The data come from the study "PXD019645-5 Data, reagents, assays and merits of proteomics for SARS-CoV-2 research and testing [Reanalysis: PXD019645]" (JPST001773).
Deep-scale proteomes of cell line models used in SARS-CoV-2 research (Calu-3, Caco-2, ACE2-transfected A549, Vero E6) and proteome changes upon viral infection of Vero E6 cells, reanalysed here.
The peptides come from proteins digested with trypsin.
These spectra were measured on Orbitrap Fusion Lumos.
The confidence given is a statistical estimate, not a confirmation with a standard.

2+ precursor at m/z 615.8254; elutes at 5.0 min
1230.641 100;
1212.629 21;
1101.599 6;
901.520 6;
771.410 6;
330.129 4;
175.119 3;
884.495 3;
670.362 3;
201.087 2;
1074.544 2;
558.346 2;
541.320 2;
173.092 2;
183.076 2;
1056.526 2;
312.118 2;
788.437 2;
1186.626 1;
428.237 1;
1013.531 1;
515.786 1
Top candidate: EAELTEINRR
Estimated confidence: high
Modified residues: none
Formula: C50H87N17O19
Calculated monoisotopic mass: 1229.6364 Da
Mass error: -0.1 ppm
Matched intensity: 86%
Backbone bonds with an ion: 6 of 9
Order not shown by the fragments: T5-E6, I7-R9
Ions assigned:
175.119 → y1
558.346 → y4
788.437 → y6
901.520 → y7
515.786 → y8++
1101.599 → y9
201.087 → b2
330.129 → b3
1056.526 → b9
428.237 → y3-NH3
541.320 → y4-NH3
670.362 → y5-NH3
771.410 → y6-NH3
884.495 → y7-NH3
1013.531 → y8-NH3
183.076 → b2-H2O
312.118 → b3-H2O
173.092 → a2
1230.641 → p